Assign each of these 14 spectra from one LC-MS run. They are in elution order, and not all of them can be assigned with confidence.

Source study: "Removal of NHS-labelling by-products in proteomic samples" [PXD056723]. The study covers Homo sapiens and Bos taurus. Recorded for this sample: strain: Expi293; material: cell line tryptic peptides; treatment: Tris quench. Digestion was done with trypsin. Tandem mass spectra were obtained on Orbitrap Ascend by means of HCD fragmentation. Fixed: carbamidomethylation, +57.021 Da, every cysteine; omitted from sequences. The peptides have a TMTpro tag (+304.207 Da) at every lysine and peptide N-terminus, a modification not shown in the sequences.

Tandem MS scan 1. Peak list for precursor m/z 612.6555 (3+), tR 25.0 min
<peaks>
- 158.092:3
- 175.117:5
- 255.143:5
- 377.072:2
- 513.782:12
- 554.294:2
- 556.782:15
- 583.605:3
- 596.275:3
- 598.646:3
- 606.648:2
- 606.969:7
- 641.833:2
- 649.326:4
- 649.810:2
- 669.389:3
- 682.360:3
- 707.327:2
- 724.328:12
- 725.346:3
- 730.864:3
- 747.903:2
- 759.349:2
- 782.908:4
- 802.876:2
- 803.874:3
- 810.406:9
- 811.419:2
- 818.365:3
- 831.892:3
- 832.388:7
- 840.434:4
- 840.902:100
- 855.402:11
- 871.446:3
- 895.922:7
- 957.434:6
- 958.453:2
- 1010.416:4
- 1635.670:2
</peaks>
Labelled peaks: 175.12 y1 | 554.29 y6 | 682.36 y8 | 810.41 y9 | 513.78 b7^2+ | 641.83 b10^2+ | 782.91 b14^2+ | 158.09 y1-NH3 | 255.14 y2-NH3 | 669.39 b4-NH3 | 606.65 parent-H2O^3+
Matches:
1. RGPAPQDQAGPGGAPR [90%]
Monoisotopic mass: 1834.9723 Da
Neutral mass: 1834.945 Da

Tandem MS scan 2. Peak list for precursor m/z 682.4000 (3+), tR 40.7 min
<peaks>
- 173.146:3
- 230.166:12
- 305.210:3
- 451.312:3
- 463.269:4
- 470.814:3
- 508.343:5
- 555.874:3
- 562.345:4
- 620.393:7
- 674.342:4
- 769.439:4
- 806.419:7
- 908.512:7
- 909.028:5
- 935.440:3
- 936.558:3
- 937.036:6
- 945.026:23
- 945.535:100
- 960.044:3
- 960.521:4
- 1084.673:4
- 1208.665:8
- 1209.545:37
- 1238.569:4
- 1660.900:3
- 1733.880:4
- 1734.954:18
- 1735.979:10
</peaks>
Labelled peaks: 451.31 y1 | 508.34 y2 | 470.81 y3^2+ | 555.87 y5^2+ | 620.39 y6^2+ | 562.35 b3 | 806.42 b5 | 935.44 b6 | 769.44 b9^2+ | 305.21 tag ion
Matches:
1. SAVEDEGLKGK [90%]
Monoisotopic mass: 2044.1986 Da
Neutral mass: 2044.178 Da

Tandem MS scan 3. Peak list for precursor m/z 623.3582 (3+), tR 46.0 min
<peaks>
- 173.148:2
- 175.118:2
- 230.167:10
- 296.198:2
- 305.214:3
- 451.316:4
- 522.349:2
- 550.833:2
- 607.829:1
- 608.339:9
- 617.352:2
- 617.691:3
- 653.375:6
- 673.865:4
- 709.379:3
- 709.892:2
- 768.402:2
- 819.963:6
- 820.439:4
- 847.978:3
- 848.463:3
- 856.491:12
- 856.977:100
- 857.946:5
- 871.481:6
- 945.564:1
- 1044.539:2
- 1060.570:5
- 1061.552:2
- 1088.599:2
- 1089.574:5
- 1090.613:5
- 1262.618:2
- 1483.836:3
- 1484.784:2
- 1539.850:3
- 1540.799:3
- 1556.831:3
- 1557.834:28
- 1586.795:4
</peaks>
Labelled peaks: 451.32 y1 | 522.35 y2 | 1044.54 y6 | 550.83 b4^2+ | 608.34 b5^2+ | 673.87 b6^2+ | 709.38 b7^2+ | 617.35 parent-H2O^3+ | 617.69 parent-NH3^3+ | 305.21 tag ion
Matches:
1. SKFEDMAK [60%]
2. SKFDEMAK [25%]
The evidence is split between these peptides.
Neutral mass: 1867.053 Da

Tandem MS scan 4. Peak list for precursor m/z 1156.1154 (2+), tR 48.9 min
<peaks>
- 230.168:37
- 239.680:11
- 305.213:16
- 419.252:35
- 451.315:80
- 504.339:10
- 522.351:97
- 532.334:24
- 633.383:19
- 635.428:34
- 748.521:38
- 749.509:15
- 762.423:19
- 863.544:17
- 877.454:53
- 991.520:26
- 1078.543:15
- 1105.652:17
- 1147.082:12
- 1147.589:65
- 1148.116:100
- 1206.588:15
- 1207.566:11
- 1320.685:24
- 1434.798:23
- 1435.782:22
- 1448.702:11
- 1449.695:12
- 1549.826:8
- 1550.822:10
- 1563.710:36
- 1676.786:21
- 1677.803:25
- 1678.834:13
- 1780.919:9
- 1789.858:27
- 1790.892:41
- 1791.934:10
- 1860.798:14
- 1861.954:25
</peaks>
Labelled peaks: 451.32 y1 | 522.35 y2 | 635.43 y3 | 748.52 y4 | 863.54 y5 | 1105.65 y7 | 1434.80 y10 | 1549.83 y11 | 1678.83 y12 | 419.25 b1 | 532.33 b2 | 633.38 b3 | 762.42 b4 | 877.45 b5 | 991.52 b6 | 1078.54 b7 | 1206.59 b8 | 1448.70 b10 | 1563.71 b11 | 1676.79 b12 | 1789.86 b13 | 504.34 a2 | 1147.59 parent-NH3^2+ | 305.21 tag ion | 1449.70 b10 iso1 | 1550.82 y11 iso1 | 1677.80 b12 iso1
Matches:
1. NLTEDNSQNQDLIAK [99%]
Monoisotopic mass: 2310.2312 Da
Neutral mass: 2310.216 Da

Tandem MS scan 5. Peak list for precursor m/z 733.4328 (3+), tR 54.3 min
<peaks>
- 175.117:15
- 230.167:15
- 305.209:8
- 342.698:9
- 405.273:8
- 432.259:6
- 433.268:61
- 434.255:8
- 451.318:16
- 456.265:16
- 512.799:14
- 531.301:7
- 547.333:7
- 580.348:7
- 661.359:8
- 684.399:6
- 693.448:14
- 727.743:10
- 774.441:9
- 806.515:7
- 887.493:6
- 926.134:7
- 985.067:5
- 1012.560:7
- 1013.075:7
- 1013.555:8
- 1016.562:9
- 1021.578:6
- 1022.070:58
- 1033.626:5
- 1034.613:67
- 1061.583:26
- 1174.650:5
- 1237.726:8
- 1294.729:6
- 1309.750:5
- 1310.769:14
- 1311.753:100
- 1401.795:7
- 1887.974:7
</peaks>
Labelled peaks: 175.12 y1 | 1061.58 y6 | 531.30 y6^2+ | 1174.65 y7 | 1401.80 y9 | 434.26 b1 | 547.33 b2 | 684.40 b3 | 342.70 b3^2+ | 456.27 b5^2+ | 512.80 b6^2+ | 1012.56 b12^2+ | 727.74 parent-NH3^3+ | 305.21 tag ion
Matches:
1. ELHINLIPNKQDR [99%]
Monoisotopic mass: 2197.2828 Da
Neutral mass: 2197.277 Da
Probable second peptide in the scan: QPMILEK (2+, m/z 733.94): 451.32 y1 | 661.36 b3 | 774.44 b4 | 806.52 y4 | 1016.56 b6 | 1034.61 y6

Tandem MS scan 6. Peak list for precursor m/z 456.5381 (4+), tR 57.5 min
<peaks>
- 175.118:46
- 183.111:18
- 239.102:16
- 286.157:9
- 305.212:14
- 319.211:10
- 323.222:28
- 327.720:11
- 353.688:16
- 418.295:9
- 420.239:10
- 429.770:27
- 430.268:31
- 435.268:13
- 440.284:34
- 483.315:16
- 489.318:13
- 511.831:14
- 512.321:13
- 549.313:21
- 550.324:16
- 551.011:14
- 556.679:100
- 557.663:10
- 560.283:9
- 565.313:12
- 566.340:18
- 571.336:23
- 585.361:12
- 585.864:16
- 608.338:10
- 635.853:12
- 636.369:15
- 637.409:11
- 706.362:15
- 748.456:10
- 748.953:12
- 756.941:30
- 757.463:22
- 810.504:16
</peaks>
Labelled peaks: 175.12 y1 | 327.72 y5^2+ | 429.77 y7^2+ | 483.32 b3^2+ | 511.83 b4^2+ | 585.36 b5^2+ | 637.41 y5-NH3 | 319.21 y5-NH3^2+ | 305.21 tag ion | 585.86 b5^2+ iso1
Matches:
1. KLDGFPLLRR [90%]
Monoisotopic mass: 1822.1438 Da
Neutral mass: 1822.123 Da

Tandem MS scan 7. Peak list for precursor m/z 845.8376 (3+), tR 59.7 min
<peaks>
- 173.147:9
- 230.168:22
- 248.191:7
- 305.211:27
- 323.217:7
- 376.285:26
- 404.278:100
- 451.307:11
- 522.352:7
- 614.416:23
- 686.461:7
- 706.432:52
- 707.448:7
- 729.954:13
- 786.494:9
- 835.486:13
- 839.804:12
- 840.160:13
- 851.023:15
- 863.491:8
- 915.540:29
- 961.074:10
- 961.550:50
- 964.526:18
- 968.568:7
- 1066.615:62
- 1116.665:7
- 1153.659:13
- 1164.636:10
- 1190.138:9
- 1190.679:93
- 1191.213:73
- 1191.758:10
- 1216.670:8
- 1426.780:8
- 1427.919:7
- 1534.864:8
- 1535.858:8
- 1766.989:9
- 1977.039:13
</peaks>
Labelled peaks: 522.35 y2 | 706.43 y4 | 835.49 y5 | 964.53 y6 | 1164.64 y8 | 863.49 y10^2+ | 961.55 y12^2+ | 1066.62 y14^2+ | 404.28 b1 | 614.42 b3 | 729.95 b8^2+ | 786.49 b9^2+ | 851.02 b10^2+ | 915.54 b11^2+ | 376.29 a1 | 840.16 parent-NH3^3+ | 305.21 tag ion
Matches:
1. VPIPVKESIEEPSAK [99%]
Monoisotopic mass: 2534.5141 Da
Neutral mass: 2534.491 Da

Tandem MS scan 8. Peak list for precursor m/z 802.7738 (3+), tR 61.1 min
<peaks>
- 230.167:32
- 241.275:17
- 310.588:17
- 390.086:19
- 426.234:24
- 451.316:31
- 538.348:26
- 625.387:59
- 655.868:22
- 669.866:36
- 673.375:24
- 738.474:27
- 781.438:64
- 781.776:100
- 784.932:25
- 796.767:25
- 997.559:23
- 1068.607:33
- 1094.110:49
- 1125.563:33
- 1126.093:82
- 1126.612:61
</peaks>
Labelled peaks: 451.32 y1 | 538.35 y2 | 625.39 y3 | 738.47 y4 | 997.56 y7 | 1068.61 y8 | 426.23 b4^2+ | 669.87 b8^2+ | 796.77 parent-H2O^3+
Matches:
1. FRQDLM[+15.9949]NIAGTTLSSK [90%]
Monoisotopic mass: 2405.3234 Da
Neutral mass: 2405.300 Da

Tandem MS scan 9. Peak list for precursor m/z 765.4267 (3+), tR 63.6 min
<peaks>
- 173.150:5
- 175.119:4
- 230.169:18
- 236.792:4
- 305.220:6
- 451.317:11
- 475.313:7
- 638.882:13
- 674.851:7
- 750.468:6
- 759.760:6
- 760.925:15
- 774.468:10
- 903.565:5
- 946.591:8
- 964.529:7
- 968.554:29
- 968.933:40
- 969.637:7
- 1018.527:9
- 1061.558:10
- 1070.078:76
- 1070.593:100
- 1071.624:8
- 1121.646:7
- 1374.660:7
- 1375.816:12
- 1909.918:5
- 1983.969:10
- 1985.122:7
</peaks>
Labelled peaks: 451.32 y1 | 750.47 y3 | 946.59 y5 | 638.88 y8^2+ | 760.93 y10^2+ | 475.31 b2 | 774.47 b5 | 1018.53 b7 | 674.85 b10^2+ | 759.76 parent-NH3^3+
Matches:
1. GILADEDSSRPVWLK [90%]
Monoisotopic mass: 2293.2927 Da
Neutral mass: 2293.258 Da

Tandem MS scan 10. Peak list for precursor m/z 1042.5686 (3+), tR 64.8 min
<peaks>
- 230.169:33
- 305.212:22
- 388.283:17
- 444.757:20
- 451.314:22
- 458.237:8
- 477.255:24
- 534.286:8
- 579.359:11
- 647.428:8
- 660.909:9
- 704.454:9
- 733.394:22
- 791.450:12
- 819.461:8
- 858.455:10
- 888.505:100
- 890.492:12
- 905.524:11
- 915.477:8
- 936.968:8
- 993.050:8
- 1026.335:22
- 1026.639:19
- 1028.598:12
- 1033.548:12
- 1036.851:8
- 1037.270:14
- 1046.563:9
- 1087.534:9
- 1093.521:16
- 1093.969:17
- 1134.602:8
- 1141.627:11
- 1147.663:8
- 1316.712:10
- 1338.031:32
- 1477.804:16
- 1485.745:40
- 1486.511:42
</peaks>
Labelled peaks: 451.31 y1 | 647.43 y3 | 704.45 y4 | 905.52 y6 | 993.05 y12^2+ | 477.26 b2 | 534.29 b3 | 858.46 b6 | 915.48 b7 | 1141.63 b9 | 1046.56 b14^2+ | 888.51 y6-NH3 | 444.76 y6-NH3^2+ | 1316.71 y19-NH3^2+ | 305.21 tag ion
Matches:
1. GDGPVQGIINFEQKESNGPVK [90%]
Monoisotopic mass: 3124.7338 Da
Neutral mass: 3124.684 Da

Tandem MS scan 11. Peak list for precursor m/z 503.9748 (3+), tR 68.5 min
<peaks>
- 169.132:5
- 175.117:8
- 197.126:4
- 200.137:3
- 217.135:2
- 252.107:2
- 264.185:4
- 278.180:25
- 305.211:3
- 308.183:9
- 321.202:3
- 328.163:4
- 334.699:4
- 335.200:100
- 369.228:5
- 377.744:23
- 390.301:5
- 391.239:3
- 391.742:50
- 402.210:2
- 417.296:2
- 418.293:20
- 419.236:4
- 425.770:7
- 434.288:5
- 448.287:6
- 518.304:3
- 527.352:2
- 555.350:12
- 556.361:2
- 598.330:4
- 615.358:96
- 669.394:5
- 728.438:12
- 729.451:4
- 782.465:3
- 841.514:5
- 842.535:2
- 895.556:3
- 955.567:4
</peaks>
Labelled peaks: 175.12 y1 | 419.24 y3 | 518.30 y4 | 615.36 y5 | 308.18 y5^2+ | 728.44 y6 | 841.51 y7 | 955.57 y8 | 418.29 b1 | 555.35 b2 | 278.18 b2^2+ | 669.39 b3 | 335.20 b3^2+ | 391.74 b4^2+ | 895.56 b5 | 448.29 b5^2+ | 402.21 y3-NH3 | 598.33 y5-NH3 | 390.30 a1 | 527.35 a2 | 169.13 PV-CO internal | 197.13 PV internal | 252.11 HN internal | 328.16 PVM internal | 305.21 tag ion
Matches:
1. IHNLIPVMLR [99%]
Monoisotopic mass: 1508.9186 Da
Neutral mass: 1508.903 Da

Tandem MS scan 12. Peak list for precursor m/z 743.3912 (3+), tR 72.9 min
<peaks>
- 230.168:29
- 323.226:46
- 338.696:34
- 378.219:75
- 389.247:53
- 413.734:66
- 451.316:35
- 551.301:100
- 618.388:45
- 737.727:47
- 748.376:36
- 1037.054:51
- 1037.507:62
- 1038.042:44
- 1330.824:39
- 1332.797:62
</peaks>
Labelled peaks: 389.25 y3 | 378.22 b4^2+ | 413.73 b5^2+ | 551.30 b7^2+
Matches:
1. ALEHAFQLEHIMDLTR [90%]
Monoisotopic mass: 2227.1744 Da
Neutral mass: 2227.152 Da

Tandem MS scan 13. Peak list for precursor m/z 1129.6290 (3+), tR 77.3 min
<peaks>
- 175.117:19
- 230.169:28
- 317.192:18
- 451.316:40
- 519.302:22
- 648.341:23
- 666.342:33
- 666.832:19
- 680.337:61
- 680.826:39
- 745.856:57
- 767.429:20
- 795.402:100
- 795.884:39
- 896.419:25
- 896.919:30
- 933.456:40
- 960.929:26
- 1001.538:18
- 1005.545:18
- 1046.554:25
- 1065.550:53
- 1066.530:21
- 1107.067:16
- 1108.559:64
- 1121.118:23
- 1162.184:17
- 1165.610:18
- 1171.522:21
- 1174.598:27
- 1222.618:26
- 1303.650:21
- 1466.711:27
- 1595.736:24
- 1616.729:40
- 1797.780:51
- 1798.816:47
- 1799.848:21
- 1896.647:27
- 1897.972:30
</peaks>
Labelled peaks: 451.32 y1 | 1065.55 b7
Matches:
1. GM[+15.9949]SLNLEPDNVGVVVFGNDKLIK [60%]
Neutral mass: 3385.865 Da

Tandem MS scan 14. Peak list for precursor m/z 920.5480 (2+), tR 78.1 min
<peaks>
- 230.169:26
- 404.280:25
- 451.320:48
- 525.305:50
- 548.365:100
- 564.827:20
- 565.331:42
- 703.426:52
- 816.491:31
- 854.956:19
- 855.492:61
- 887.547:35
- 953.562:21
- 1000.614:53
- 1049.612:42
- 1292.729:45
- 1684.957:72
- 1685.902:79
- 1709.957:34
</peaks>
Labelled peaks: 451.32 y1 | 548.37 y2 | 953.56 y5 | 404.28 b1 | 703.43 b4 | 887.55 b6 | 1000.61 b7 | 1292.73 b9
Matches:
1. VLADLAIYEPK [99%]
Monoisotopic mass: 1839.1003 Da
Neutral mass: 1839.081 Da